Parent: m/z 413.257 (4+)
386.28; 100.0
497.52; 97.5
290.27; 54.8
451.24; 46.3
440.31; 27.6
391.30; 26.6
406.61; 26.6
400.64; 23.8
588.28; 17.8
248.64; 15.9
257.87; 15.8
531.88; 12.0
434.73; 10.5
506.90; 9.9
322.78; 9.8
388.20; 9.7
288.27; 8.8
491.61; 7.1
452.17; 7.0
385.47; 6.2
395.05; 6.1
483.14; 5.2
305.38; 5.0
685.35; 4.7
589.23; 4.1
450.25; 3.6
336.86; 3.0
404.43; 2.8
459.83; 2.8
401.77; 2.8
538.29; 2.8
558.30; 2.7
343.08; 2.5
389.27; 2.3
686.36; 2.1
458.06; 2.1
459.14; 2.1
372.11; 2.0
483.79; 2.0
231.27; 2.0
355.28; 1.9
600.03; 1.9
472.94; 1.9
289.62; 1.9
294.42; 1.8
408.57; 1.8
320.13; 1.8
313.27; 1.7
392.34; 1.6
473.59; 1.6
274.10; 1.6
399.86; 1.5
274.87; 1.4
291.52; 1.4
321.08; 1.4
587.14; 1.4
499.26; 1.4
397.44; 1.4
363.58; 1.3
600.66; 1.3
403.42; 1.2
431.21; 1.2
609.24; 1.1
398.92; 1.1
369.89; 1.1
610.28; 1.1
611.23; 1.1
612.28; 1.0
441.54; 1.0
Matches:
1. [TMTpro]-RNPVPPPHK[TMTpro] [confident, 99%]
Formula: C63[13C]14H126N18[15N]4O17; Intensity explained: 42%; Bonds covered: 6 of 8; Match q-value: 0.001; Precursor neutral mass: 1648.999 Da
Peak labels: 451.24 = y1 | 588.28 = y2 | 685.35 = y3 | 440.31 = y5^2 | 538.29 = y7^2 | 288.27 = b2^2 | 386.28 = b4^2 | 434.73 = b5^2 | 531.88 = b7^2 | 400.64 = b8^3 | 558.30 = b2-NH3 | 452.17 = y1 M+1 | 589.23 = y2 M+1 | 686.36 = y3 M+1

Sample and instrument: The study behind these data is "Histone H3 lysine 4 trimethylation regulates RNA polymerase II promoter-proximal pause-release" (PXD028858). The sample was obtained from Mus musculus. The sample: strain: E14 embryonic stem cells, DPY30-mAID; material: cells; extract: immunoprecipitate; mixed conditions: vehicle (DMSO) 0 h and auxin 8 h; anti-RNA polymerase II and IgG control pull-downs. Proteins were digested with trypsin. These are CID spectra acquired on Orbitrap Fusion Lumos. Fragment m/z values are accurate only to about 0.5.